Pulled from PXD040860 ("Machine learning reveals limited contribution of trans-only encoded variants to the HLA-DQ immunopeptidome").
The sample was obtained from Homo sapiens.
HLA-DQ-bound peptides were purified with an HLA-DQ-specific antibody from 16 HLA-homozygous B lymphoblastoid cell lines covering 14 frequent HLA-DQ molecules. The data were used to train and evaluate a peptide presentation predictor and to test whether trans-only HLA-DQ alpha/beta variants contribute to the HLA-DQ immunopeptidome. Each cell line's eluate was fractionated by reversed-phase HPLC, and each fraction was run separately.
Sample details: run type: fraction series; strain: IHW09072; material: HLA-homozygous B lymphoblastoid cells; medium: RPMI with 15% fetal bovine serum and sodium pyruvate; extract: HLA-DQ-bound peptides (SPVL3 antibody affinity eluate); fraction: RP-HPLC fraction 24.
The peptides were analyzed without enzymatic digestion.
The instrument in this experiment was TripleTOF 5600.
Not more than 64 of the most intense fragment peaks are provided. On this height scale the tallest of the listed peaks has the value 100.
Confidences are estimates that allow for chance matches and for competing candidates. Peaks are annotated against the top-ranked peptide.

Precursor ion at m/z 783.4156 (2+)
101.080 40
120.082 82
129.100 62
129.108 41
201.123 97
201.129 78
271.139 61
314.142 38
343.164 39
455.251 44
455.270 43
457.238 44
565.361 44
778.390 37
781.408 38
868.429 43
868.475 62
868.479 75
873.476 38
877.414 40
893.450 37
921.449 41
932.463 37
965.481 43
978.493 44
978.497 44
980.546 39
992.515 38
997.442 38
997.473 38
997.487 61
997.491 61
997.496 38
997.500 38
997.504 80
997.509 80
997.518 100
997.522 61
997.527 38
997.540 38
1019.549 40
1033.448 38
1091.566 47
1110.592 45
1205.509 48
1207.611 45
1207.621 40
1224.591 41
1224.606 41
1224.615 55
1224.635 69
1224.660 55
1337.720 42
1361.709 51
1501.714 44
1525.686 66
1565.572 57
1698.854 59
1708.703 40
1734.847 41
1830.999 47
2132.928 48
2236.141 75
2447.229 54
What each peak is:
120.082,imm(F)
201.123,a2
781.408,y7
868.475,y8
932.463,b8
997.496,y9
1110.592,y10
1207.611,y11-NH3
1224.615,y11
1337.720,y12
1361.709,b12
Ranked matches:
- DLINIESFSSRVVS (99%)
Modifications: none | Elemental formula: C68H112N18O24 | Precursor error: +4.4 ppm | Explained intensity: 18% | Backbone bonds with an ion: 8 of 13 | From protein: Nucleolar protein 56 (NOP56, O00567) | Protein positions: 260-273 | Species: Homo sapiens | Order taken from the database: D1-L2, S9-V12, V13-S14